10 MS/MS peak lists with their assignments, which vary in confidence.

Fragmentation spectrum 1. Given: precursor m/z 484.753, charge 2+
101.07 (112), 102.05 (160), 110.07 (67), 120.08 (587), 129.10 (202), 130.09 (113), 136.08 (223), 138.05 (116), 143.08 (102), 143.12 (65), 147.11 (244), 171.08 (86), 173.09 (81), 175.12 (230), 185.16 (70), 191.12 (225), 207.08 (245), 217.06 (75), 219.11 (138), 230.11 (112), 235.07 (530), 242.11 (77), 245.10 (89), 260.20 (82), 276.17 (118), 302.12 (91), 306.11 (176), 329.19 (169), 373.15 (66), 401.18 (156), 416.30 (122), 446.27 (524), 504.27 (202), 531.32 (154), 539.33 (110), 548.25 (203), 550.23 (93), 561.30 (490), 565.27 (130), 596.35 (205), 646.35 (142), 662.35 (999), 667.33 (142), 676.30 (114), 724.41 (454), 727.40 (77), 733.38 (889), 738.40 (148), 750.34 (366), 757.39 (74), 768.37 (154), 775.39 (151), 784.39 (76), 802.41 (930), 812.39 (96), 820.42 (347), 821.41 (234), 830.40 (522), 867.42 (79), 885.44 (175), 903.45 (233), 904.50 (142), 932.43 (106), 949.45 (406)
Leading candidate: [+26.0157]-AM[+15.9949]GAGPIPGR - 40%
Fragment ions:
m/z 175.12: y1
m/z 245.10: b2
m/z 302.12: b3
m/z 329.19: y3
m/z 373.15: b4
m/z 539.33: y5
m/z 596.35: y6
m/z 724.41: y8

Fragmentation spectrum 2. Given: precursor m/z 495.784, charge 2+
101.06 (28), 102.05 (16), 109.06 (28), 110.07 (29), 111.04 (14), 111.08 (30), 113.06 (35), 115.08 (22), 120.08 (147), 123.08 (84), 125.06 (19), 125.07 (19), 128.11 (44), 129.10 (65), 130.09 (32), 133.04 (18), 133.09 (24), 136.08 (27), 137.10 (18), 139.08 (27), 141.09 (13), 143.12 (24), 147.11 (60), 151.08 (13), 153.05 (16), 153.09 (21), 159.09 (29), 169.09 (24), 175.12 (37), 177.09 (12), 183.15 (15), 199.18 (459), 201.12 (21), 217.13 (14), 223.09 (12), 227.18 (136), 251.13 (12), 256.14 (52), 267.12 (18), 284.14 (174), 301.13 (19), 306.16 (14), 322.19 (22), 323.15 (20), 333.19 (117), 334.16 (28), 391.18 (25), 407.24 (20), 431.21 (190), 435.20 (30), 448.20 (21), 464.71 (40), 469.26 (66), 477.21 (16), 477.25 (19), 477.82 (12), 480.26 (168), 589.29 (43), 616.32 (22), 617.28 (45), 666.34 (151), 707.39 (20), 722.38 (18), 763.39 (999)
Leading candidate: ILPWFWK as its M+1 isotope - 98%
Chemical formula: C54H72N10O8
Intensity explained: 71%
Fragment ions:
m/z 120.08: immonium F
m/z 129.10: y1-H2O
m/z 130.09: y1-NH3
m/z 147.11: y1
m/z 159.09: immonium W
m/z 199.18: a2
m/z 227.18: b2
m/z 256.14: int(PW-CO)
m/z 284.14: int(PW)
m/z 306.16: int(WF-CO)
m/z 333.19: y2
m/z 334.16: int(WF)
m/z 431.21: int(PWF)
m/z 480.26: y3
m/z 617.28: int(PWFW)
m/z 666.34: y4
m/z 763.39: y5

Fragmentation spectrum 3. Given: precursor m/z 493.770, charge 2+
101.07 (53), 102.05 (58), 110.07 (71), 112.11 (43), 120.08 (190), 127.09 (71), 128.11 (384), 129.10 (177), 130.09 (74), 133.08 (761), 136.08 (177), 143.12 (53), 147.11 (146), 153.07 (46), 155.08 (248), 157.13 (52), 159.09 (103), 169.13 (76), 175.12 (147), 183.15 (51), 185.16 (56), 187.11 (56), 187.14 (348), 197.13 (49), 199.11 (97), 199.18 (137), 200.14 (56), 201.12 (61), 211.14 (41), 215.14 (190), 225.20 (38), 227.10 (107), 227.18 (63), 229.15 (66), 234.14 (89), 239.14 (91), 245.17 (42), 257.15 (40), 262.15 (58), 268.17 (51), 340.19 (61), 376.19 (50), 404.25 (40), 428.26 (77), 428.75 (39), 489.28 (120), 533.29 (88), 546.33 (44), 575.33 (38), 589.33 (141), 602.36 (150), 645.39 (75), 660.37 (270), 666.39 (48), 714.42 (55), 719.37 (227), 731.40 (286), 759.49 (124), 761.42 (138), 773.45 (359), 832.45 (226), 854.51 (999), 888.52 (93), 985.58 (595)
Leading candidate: [+26.0157]-AGLWEVASK - 80%
Fragment ions:
m/z 102.05: immonium E
m/z 127.09: a2
m/z 129.10: y1-H2O
m/z 130.09: y1-NH3
m/z 147.11: y1
m/z 155.08: b2
m/z 159.09: immonium W
m/z 234.14: y2
m/z 268.17: b3
m/z 404.25: y4
m/z 533.29: y5
m/z 719.37: y6
m/z 832.45: y7

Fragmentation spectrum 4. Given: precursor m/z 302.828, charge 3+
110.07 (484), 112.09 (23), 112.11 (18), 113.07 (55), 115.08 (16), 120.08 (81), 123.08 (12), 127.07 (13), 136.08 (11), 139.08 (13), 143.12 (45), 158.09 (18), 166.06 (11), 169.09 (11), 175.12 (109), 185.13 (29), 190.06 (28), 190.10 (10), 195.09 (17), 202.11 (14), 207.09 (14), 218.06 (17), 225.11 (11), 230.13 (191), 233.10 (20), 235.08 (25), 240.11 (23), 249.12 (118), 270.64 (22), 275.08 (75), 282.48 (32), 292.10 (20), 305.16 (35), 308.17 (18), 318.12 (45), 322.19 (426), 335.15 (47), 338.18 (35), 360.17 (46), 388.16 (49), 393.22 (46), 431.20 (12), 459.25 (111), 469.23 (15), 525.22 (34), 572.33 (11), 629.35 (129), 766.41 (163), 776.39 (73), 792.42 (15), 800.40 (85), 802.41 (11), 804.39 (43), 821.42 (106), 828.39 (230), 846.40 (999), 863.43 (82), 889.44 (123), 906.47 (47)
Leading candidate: [+26.0157]-NHGIHFR - 90%
Intensity explained: 44%
From protein: Ribulose bisphosphate carboxylase large chain (rbcL, Q3C1J4)
Location: 306-312
Fragment ions:
m/z 110.07: immonium H
m/z 112.09: immonium R-NH3
m/z 113.07: a1
m/z 120.08: immonium F
m/z 158.09: y1-NH3
m/z 175.12: y1
m/z 195.09: int(HG)
m/z 230.13: y3^2
m/z 305.16: y2-NH3
m/z 308.17: int(HGI)
m/z 318.12: b3-NH3
m/z 322.19: y2
m/z 335.15: b3
m/z 431.20: b4-NH3
m/z 459.25: y3
m/z 572.33: y4
m/z 629.35: y5
m/z 766.41: y6
m/z 906.47: parent

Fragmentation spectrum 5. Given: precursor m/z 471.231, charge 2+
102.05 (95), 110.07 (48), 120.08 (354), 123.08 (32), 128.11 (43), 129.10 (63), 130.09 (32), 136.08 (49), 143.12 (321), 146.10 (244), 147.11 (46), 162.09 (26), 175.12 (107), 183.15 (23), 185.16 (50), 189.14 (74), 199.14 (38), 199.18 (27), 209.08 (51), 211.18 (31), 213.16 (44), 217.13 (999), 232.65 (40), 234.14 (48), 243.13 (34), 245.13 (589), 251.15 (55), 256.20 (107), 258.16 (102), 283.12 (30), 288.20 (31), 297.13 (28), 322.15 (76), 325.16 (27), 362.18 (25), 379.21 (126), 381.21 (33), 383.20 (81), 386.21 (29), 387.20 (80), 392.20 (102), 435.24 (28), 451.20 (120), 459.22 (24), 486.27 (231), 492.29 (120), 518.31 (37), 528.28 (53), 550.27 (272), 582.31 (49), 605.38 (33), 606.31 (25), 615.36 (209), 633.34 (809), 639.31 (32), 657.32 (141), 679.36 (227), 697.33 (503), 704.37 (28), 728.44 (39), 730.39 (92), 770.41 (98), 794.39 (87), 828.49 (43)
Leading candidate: no peptide assigned

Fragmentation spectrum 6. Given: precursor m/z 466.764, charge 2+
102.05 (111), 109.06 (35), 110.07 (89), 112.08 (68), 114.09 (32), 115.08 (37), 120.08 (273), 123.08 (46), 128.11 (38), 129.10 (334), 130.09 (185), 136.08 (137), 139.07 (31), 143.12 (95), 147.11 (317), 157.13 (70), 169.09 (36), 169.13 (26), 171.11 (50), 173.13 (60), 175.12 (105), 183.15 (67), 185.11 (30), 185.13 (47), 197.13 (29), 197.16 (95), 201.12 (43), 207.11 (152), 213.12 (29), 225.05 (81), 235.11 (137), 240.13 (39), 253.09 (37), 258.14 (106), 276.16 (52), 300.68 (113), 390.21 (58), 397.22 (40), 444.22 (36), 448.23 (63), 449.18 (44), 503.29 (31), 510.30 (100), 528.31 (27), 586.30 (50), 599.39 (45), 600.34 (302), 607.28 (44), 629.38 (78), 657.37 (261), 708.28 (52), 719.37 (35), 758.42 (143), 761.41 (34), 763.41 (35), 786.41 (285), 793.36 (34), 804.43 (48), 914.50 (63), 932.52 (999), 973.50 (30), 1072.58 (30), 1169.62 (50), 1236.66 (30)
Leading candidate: [+26.0157]-VRDLFEK - 70%
Fragment ions:
m/z 102.05: immonium E
m/z 120.08: immonium F
m/z 129.10: y1-H2O
m/z 130.09: y1-NH3
m/z 147.11: y1
m/z 258.14: y2-H2O
m/z 276.16: y2
m/z 397.22: b3
m/z 510.30: b4
m/z 629.38: a5
m/z 657.37: b5
m/z 758.42: a6
m/z 786.41: b6
m/z 932.52: parent

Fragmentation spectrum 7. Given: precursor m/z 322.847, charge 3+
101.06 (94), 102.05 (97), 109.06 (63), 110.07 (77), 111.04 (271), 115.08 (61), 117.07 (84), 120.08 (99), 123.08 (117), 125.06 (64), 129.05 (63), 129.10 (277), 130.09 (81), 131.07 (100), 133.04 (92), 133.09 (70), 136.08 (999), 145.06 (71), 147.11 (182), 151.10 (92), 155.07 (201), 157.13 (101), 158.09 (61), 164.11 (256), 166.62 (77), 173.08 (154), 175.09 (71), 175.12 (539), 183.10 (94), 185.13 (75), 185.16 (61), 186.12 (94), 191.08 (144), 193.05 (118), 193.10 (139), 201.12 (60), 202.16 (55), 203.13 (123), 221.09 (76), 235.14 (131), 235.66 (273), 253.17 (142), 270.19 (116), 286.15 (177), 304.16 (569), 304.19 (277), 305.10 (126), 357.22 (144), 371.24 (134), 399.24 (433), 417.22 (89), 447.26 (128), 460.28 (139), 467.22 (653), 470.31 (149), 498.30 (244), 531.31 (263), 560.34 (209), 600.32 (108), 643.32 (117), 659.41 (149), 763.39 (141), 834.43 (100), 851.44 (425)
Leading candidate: IREVYER as its M+2 isotope - 98%
Chemical formula: C42H69N13O13
Intensity explained: 44%
Fragment ions:
m/z 102.05: immonium E
m/z 136.08: immonium Y
m/z 158.09: y1-NH3
m/z 175.12: y1
m/z 253.17: b2-NH3
m/z 270.19: b2
m/z 286.15: y2-H2O
m/z 304.16: y2
m/z 371.24: a3
m/z 399.24: b3
m/z 417.22: y6-H2O^2
m/z 467.22: y3
m/z 470.31: a4
m/z 498.30: b4
m/z 851.44: y6

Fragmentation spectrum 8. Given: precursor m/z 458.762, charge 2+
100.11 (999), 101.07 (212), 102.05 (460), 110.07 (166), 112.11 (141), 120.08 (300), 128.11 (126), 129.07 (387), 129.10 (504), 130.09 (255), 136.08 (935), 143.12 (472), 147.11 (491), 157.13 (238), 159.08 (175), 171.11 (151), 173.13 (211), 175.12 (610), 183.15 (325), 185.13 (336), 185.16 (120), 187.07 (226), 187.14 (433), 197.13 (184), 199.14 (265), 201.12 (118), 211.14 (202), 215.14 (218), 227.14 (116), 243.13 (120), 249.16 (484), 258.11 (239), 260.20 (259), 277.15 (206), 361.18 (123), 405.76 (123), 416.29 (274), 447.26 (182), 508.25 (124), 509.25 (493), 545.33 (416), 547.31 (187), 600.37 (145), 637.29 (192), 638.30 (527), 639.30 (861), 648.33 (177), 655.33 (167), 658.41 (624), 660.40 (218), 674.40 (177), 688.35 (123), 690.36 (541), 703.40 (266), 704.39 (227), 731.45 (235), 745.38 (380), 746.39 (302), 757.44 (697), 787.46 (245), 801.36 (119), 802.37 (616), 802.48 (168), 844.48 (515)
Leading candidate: AGELEGVIK as its M+1 isotope - 99%
Chemical formula: C40H70N10O14
Intensity explained: 24%
Fragment ions:
m/z 101.07: a2
m/z 102.05: immonium E
m/z 129.07: b2
m/z 129.10: y1-H2O
m/z 130.09: y1-NH3
m/z 147.11: y1
m/z 258.11: b3
m/z 260.20: y2
m/z 416.29: y4
m/z 545.33: y5
m/z 658.41: y6
m/z 787.46: y7
m/z 844.48: y8

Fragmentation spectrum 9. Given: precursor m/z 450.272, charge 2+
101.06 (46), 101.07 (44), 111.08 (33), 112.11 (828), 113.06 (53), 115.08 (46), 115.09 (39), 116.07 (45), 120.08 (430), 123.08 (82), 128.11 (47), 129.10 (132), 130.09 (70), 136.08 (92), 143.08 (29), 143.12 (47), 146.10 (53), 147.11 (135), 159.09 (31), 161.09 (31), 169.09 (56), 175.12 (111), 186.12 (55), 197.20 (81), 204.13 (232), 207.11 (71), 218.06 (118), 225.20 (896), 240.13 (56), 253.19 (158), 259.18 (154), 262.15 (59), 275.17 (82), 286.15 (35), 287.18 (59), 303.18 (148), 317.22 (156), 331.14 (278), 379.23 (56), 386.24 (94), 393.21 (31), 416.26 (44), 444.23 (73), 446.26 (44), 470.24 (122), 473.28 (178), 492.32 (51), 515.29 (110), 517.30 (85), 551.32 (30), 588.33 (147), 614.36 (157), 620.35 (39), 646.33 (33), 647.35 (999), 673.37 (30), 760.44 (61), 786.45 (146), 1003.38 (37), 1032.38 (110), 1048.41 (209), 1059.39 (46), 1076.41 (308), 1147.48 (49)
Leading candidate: [+26.0157]-IIGC[+57.0215]IIGK - 85%
Intensity explained: 51%
Fragment ions:
m/z 112.11: a1
m/z 129.10: y1-H2O
m/z 130.09: y1-NH3
m/z 147.11: y1
m/z 186.12: y2-H2O
m/z 204.13: y2
m/z 218.06: int(GC[+57.0215])
m/z 225.20: a2
m/z 253.19: b2
m/z 317.22: y3
m/z 331.14: int(IGC[+57.0215])
m/z 444.23: int(IGC[+57.0215]I)
m/z 470.24: b4
m/z 647.35: y6
m/z 760.44: y7

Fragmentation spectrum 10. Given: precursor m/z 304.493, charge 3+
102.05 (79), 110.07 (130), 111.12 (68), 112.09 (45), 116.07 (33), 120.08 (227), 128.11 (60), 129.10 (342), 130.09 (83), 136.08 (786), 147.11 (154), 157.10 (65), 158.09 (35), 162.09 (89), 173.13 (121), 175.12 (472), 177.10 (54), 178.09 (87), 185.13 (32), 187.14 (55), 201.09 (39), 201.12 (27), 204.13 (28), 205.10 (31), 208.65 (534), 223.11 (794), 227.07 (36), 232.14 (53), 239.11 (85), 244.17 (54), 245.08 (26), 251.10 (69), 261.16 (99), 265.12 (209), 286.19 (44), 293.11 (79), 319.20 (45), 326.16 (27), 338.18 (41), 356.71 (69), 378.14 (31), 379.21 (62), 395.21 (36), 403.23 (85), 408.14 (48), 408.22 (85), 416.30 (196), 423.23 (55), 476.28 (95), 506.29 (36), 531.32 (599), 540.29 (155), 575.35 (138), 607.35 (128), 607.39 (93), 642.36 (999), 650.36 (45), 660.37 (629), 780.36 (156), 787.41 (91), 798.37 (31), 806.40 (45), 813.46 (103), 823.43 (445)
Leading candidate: SYEDLKR as its M+1 isotope - 98%
Chemical formula: C39H63N11O14
Intensity explained: 63%
Fragment ions:
m/z 102.05: immonium E
m/z 112.09: immonium R-NH3
m/z 136.08: immonium Y
m/z 158.09: y1-NH3
m/z 175.12: y1
m/z 208.65: y3^2
m/z 223.11: a2
m/z 227.07: int(ED-H2O)
m/z 245.08: int(ED)
m/z 251.10: b2
m/z 265.12: int(YE-CO)
m/z 286.19: y2-NH3
m/z 293.11: int(YE)
m/z 408.14: int(YED)
m/z 416.30: y3
m/z 531.32: y4
m/z 642.36: y5-H2O
m/z 660.37: y5
m/z 806.40: y6-NH3
m/z 823.43: y6

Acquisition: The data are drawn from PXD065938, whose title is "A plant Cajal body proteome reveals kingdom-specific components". Sample: Nicotiana benthamiana. The protease used was trypsin. Where isotope peaks gave a fragment's charge, it was converted to its singly charged m/z.